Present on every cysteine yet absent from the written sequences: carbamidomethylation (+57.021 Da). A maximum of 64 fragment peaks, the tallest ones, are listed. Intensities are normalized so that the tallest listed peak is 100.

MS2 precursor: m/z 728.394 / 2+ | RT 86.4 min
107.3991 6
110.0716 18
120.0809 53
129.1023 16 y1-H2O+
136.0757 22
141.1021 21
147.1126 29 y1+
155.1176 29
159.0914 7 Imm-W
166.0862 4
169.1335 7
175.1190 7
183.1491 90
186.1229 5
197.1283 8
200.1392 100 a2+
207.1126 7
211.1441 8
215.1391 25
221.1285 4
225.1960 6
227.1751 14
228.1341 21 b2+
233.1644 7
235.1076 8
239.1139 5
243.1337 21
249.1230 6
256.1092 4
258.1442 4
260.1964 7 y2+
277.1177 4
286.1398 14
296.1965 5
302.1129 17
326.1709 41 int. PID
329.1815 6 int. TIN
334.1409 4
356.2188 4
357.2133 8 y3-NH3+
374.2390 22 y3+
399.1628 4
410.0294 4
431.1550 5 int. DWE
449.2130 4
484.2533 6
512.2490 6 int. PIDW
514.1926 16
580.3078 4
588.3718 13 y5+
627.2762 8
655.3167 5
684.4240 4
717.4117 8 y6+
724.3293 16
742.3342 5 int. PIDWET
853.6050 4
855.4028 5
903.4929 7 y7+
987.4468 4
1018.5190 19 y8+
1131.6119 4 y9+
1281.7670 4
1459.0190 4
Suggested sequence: NIPIDWETINIK
Estimated probability: 0.99
Mods: none | Calculated monoisotopic mass: 1454.7769 Da | Explained intensity: 38% | Protein's organism: Saccharomyces cerevisiae | Peptide ends: one end was not made by the enzyme | Stretches of unproven order: N1-I2, T8-I9

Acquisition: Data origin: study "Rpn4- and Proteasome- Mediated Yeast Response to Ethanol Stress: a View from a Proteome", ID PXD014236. The origin of the sample is Saccharomyces cerevisiae. Experimental condition: medium: YPD. Digestion of the proteins employed trypsin. Spectra from Q Exactive HF.